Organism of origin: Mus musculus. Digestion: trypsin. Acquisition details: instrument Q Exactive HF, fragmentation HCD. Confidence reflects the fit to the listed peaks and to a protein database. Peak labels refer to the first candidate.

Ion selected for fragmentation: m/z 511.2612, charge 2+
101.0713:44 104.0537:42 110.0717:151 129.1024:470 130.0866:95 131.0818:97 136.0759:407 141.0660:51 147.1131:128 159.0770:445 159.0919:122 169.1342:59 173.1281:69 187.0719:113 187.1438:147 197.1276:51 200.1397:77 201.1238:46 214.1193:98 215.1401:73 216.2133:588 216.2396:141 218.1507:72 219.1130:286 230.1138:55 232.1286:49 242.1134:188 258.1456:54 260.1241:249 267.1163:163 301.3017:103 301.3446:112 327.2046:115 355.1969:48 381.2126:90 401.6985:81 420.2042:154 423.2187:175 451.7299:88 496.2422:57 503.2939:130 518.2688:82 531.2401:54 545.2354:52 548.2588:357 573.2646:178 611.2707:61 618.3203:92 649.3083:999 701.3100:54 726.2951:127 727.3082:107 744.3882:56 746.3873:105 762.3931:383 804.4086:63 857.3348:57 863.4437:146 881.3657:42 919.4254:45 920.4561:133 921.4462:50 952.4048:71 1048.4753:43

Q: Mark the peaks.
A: y_3 +NRM 420.2042, y_4 +Q 548.2588, y_5 +T 649.3083, y_6 +L 762.3931, y_7 +T 863.4437, y_8 +G 920.4561, b_2 +TG 159.0770, b_3 +T 260.1241, y_4-NH3 531.2401, y_6-H2O 744.3882, y_7-H2O²⁺ 423.2187, y_8-H2O²⁺ 451.7299, b_2-H2O 141.0660, b_3-H2O 242.1134, b_4-H2O 355.1969, a_2 131.0818, a_3 232.1286, TL-CO internal 187.1438, TL-H2O internal 197.1276, TL internal 215.1401, TQ internal 230.1138, imm. Q 101.0713, imm. M 104.0537

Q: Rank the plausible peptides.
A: {"TGTLTQNRM": "90%"}

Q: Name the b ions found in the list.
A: b2 and b3.

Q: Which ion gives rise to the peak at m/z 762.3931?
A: m/z 762.3931, ion y_6, the last 6 residues (LTQNRM), charge 1+.

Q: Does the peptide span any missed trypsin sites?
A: After R8; 1 in total.

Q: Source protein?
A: Sodium/potassium-transporting ATPase subunit alpha-1 (Atp1a1, Q8VDN2), residues 378 to 386 (other genes whose proteins hold it: 5).